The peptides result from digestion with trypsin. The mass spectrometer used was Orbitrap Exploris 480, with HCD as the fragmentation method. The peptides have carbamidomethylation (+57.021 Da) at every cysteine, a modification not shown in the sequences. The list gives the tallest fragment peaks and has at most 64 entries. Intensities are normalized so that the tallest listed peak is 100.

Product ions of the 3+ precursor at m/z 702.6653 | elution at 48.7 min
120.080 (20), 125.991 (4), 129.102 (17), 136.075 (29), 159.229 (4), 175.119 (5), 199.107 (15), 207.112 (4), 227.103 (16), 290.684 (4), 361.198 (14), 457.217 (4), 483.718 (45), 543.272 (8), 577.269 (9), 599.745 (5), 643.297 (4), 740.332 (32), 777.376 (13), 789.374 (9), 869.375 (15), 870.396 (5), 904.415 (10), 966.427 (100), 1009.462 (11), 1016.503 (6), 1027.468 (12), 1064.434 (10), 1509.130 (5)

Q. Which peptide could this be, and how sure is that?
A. {"GKEEVSFYSLPEYSEWR": "near certain"}

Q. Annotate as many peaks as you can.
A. 120.080 -> imm. F | 136.075 -> imm. Y | 175.119 -> y1 | 199.107 -> int PE-CO | 227.103 -> int PE | 361.198 -> y2 | 483.718 -> y7²⁺ | 543.272 -> b5 | 577.269 -> y4 | 740.332 -> y5 | 777.376 -> b7 | 869.375 -> y6 | 966.427 -> y7 | 1009.462 -> b9-H2O | 1027.468 -> b9

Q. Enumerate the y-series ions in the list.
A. y1, y2, y4, y5, y6 and y7.